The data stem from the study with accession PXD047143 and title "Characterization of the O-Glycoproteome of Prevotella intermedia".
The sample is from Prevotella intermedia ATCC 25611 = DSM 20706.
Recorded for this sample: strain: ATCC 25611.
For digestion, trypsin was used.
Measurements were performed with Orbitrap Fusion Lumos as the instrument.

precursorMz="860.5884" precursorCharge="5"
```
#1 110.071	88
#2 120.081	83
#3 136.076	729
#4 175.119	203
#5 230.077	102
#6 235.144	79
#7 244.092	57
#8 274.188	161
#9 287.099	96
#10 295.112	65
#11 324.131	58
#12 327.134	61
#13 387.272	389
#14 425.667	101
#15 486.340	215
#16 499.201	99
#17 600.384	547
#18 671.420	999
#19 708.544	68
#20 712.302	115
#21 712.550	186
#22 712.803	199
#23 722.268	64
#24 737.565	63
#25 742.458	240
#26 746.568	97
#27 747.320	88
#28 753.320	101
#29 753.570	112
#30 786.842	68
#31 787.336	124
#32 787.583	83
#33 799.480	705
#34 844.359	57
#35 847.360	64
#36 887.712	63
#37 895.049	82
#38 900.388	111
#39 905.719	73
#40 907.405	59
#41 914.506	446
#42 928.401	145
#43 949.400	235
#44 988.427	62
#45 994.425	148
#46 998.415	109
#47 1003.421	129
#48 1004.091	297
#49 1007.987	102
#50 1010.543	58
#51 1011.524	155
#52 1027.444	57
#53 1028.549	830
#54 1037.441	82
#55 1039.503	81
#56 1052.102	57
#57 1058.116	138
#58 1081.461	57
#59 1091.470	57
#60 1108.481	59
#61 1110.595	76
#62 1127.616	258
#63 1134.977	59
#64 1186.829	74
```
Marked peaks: {"175.119": "y(1)", "274.188": "y(2)", "387.272": "y(3)", "486.340": "y(4)", "600.384": "y(5)", "671.420": "y(6)", "742.458": "y(7)", "799.480": "y(8)", "914.506": "y(9)", "1028.549": "y(10)", "1127.616": "y(11)", "324.131": "b(3)", "722.268": "b(6)", "425.667": "b(7)^2", "499.201": "b(8)^2", "900.388": "b(21)^3", "949.400": "b(22)^3", "1058.116": "b(24)^3", "1010.543": "y(10)-H2O", "1011.524": "y(10)-NH3", "1110.595": "y(11)-NH3", "1007.987": "y(17)-NH3^2", "230.077": "internal DN", "244.092": "internal NE", "287.099": "internal NDG", "295.112": "internal FM[Oxidation]", "327.134": "internal YY", "110.071": "imm. H", "120.081": "imm. F", "136.076": "imm. Y"}
Proposed sequence: GEHM[Oxidation]NHQFYDNEQDKIHQHFFM[Oxidation]YYVNDGAANVLVR, 99%
Precursor mass error: -1.6 ppm
Bonds covered: 17 of 34
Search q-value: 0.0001
Protein's organism: Prevotella intermedia
Measured neutral mass: 4297.906 Da